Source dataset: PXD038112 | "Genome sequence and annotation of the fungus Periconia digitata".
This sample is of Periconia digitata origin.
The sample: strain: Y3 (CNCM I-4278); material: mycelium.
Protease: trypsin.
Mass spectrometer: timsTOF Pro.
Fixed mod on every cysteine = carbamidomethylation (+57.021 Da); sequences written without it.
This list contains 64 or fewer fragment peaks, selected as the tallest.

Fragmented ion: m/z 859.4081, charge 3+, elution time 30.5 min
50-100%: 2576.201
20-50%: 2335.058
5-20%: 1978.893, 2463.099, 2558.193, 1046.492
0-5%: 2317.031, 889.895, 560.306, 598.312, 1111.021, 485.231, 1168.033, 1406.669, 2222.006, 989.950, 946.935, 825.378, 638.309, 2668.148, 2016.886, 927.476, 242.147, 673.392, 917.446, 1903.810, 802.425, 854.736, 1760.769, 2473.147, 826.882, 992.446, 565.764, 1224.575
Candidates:
1. LQNEISLEQDMKDDDELSANIR - 99%
Monoisotopic mass: 2575.2072 Da
Cleavages seen: 13 of 21
Species: Periconia digitata
Measured neutral mass: 2575.202 Da
Residues whose order the peaks leave open: S6-L7, Q9-D10, K12-D14, S18-R22
Marked peaks:
242.147 b2+
485.231 b4+
560.306 y5+
598.312 b5+
638.309 y11++
673.392 y6+
802.425 y7+
825.378 y14++
889.895 y15++
917.446 y8+
927.476 b8+
989.950 y17++
1046.492 y18++
1111.021 y19++
1168.033 y20++
1406.669 y12+
1760.769 y15-H2O+
1903.810 b16+
1978.893 y17+
2016.886 b17+
2317.031 y20-H2O+
2335.058 y20+
2463.099 y21+
2576.201 prec+